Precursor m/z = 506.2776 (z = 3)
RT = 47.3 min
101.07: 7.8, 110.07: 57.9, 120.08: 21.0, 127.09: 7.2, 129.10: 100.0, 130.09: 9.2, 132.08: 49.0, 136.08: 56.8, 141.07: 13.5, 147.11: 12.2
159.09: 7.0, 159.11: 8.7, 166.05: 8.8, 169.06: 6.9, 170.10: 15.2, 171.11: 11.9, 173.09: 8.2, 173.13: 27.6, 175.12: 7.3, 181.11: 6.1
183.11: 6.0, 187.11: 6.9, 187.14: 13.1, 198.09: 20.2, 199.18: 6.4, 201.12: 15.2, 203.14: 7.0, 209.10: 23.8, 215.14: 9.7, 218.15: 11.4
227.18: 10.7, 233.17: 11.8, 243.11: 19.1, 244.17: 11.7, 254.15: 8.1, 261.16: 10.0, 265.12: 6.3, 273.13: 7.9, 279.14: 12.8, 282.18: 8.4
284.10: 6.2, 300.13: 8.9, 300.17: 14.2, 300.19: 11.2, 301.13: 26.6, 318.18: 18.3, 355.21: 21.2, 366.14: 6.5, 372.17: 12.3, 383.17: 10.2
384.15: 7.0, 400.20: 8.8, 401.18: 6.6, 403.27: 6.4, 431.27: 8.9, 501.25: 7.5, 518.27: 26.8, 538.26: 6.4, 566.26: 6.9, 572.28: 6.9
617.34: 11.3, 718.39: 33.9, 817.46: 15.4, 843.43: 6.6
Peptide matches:
1. (cam)-GQGTLSVVTVYHAK (medium)
Measured neutral mass: 1515.811 Da
Explained peaks:
m/z 129.10: y1-H2O+
m/z 110.07: immonium H
m/z 136.08: immonium Y
m/z 718.39: y6+
m/z 518.27: y4+
m/z 355.21: y3+
m/z 243.11: b2+
m/z 817.46: y7+
m/z 201.12: y2-NH3+
m/z 372.17: internal-YHA
m/z 147.11: y1+
m/z 218.15: y2+
m/z 617.34: y5+
m/z 300.19: internal-LSV
m/z 383.17: b4-H2O+
m/z 130.09: y1-NH3+
m/z 300.13: b3+
m/z 400.20: internal-VYH
m/z 282.18: internal-LSV-H2O
m/z 101.07: immonium Q
m/z 501.25: y4-NH3+
m/z 384.15: b4-NH3+
m/z 401.18: b4+

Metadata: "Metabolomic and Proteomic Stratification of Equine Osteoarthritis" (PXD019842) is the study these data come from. Biological source: Equus caballus. Conditions of this sample: material: synovial fluid; extract: ProteoMiner depleted. The digestion used trypsin. The instrument was Q Exactive.